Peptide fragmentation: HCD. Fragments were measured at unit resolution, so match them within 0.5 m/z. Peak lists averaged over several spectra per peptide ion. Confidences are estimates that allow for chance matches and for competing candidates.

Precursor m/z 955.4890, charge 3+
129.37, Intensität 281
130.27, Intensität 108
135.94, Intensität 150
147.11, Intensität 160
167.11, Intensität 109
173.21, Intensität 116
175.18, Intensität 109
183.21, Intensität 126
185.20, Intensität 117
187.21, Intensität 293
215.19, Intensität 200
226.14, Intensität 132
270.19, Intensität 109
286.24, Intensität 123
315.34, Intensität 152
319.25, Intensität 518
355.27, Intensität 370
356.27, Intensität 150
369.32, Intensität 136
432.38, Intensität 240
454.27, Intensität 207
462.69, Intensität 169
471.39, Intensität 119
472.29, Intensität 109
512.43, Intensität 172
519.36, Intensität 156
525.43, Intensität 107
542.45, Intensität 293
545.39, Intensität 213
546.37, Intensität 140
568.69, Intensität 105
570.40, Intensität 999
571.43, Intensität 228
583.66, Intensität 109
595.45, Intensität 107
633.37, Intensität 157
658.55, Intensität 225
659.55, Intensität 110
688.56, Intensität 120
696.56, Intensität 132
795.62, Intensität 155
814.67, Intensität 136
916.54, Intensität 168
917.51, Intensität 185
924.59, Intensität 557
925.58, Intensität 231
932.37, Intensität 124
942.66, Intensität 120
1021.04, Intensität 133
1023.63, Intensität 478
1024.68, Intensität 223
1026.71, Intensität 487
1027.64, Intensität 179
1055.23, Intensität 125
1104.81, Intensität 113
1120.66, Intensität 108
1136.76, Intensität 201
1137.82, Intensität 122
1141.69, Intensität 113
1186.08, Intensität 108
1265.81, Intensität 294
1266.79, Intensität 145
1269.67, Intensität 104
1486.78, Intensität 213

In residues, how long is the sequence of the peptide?
The peptide is 26 residues long.

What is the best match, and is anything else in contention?
RSQVVPQEVIEIDDDDPDGVILIGDK (99%)

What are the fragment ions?
m/z 147.11: y1
m/z 226.14: b2-H2O
m/z 319.25: y3
m/z 355.27: b3-NH3
m/z 432.38: y4
m/z 471.39: b4
m/z 512.43: b9 2+
m/z 542.45: a5
m/z 545.39: y5
m/z 570.40: b5
m/z 571.43: b5 isotope
m/z 633.37: b11 2+
m/z 658.55: y6
m/z 659.55: y6 isotope
m/z 795.62: b7
m/z 814.67: y8
m/z 924.59: b8
m/z 925.58: b8 isotope
m/z 1023.63: b9
m/z 1024.68: b9 isotope
m/z 1026.71: y10
m/z 1027.64: y10 isotope
m/z 1136.76: b10
m/z 1137.82: b10 isotope
m/z 1141.69: y11
m/z 1265.81: b11
m/z 1266.79: b11 isotope
m/z 1486.78: y14

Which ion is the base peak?
Peak m/z 570.40 -> b5: the first 5 residues (RSQVV), charge 1+.

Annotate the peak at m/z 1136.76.
The identity of the m/z 1136.76 peak is b10: the first 10 residues (RSQVVPQEVI), charge 1+.